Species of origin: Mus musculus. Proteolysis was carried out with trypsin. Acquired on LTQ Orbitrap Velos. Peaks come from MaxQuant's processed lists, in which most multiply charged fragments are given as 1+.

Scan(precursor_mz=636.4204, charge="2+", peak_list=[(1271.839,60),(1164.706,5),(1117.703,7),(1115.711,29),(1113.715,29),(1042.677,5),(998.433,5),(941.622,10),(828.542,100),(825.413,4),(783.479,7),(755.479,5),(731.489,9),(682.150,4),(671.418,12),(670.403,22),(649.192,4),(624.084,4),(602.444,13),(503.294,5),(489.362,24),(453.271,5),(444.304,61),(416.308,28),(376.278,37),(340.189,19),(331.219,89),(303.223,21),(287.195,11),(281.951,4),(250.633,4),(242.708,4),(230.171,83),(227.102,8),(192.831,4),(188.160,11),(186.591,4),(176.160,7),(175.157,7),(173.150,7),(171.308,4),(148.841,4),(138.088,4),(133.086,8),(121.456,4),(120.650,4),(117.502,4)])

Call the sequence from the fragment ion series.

In neutral form, the 2+ precursor at m/z 636.4204 has a mass of 1270.826 Da.

y series, read from the C-terminus, beginning at water plus a proton (19.018):
y1 376.278: +357.260 = K(+229.16)
y2 489.362: +113.084 = L/I
y3 602.444: +113.082 = L/I
y4 731.489: +129.045 = E
y5 828.542: +97.053 = P
y6 941.622: +113.080 = L/I
Intact peptide (MH+) less the final y ion: 330.21 = T with the terminal +229.16

b ladder from the N-terminus, baseline proton = 1.007:
b1 331.219: +330.212 = T with the terminal +229.16
b2 444.304: +113.085 = L/I
b4 670.403: +226.099 = maybe E + P; order not shown
b5 783.479: +113.076 = L/I
Gap between the last b ion and the whole peptide (MH+, less water): 470.34 = maybe K(+229.16) + L/I; order not shown

Sequence matched: (tmt)-TIPELLK(tmt) (theoretical mass 1270.827 Da). Note that the steps do not separate L from I.

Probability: 99%
Assigned peaks:
227.102 int PE
230.171 intact tag
303.223 a_1
331.219 b_1
340.189 int IPE
376.278 y_1
416.308 a_2
444.304 b_2
453.271 int IPEL
489.362 y_2
602.444 y_3
670.403 b_4
731.489 y_4
783.479 b_5
828.542 y_5
941.622 y_6
1271.839 p